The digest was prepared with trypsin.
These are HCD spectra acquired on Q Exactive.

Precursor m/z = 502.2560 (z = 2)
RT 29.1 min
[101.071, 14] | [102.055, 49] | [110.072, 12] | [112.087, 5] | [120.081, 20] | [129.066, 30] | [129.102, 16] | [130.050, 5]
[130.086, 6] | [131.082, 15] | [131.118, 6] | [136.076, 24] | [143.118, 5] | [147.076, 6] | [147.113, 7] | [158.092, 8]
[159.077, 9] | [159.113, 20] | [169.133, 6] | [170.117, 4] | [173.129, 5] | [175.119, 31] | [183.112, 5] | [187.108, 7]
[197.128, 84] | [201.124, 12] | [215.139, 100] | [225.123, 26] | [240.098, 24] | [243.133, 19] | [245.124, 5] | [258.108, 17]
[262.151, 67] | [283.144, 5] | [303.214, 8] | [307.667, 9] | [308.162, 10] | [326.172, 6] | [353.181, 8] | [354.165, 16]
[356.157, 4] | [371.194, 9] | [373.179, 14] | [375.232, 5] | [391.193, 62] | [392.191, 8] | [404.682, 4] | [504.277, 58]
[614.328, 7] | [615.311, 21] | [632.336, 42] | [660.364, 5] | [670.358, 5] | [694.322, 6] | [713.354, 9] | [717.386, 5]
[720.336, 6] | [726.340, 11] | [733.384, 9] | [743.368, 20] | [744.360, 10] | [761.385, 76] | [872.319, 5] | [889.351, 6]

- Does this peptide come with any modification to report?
  No reportable modification.

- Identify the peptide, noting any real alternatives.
  EIEQIESR
Assignment confidence: high

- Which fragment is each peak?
  y1 +R = 175.119, y2 +S = 262.151, y3 +E = 391.193, y4 +I = 504.277, y5 +Q = 632.336, y6 +E = 761.385, b2 +EI = 243.133, y1-NH3 = 158.092, y2-NH3 = 245.124, y3-H2O = 373.179, y5-H2O = 614.328, y5-NH3 = 615.311, y5-H2O(2+) = 307.667, y5-NH3(2+) = 308.162, y6-H2O = 743.368, b2-H2O = 225.123, b3-H2O = 354.165, a1 = 102.055, a2 = 215.139, int EQ-H2O = 240.098, int EQ = 258.108, int IEQ-H2O = 353.181, int IEQ = 371.194, Q immonium = 101.071, R-NH3 immonium = 112.087

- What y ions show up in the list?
  y1, y2, y3, y4, y5 and y6.